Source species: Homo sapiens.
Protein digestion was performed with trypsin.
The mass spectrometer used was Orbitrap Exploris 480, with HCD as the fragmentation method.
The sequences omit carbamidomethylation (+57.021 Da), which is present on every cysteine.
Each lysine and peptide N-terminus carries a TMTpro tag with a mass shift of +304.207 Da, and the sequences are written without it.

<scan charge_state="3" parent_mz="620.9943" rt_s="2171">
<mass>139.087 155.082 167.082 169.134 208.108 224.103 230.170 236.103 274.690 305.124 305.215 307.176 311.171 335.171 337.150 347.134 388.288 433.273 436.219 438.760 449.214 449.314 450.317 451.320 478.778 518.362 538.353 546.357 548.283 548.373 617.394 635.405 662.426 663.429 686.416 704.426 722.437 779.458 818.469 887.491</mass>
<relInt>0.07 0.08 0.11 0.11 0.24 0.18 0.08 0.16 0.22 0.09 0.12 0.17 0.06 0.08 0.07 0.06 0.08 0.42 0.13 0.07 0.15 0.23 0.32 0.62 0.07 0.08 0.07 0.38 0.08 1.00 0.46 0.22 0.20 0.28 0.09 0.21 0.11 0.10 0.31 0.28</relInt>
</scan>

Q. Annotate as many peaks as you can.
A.
- y1, 451.320
- y2, 548.373
- y2(2+), 274.690
- y3, 635.405
- y4, 722.437
- y5, 779.458
- y6(2+), 438.760
- b1, 433.273
- b2, 546.357
- b3, 617.394
- b4, 704.426
- b5, 818.469
- b4-18, 686.416
- b6-98, 887.491
- a2, 518.362
- int(PG), 155.082
- whole tag, 305.215

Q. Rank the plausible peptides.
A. QIASNS(ph)PGSSPK (almost certain)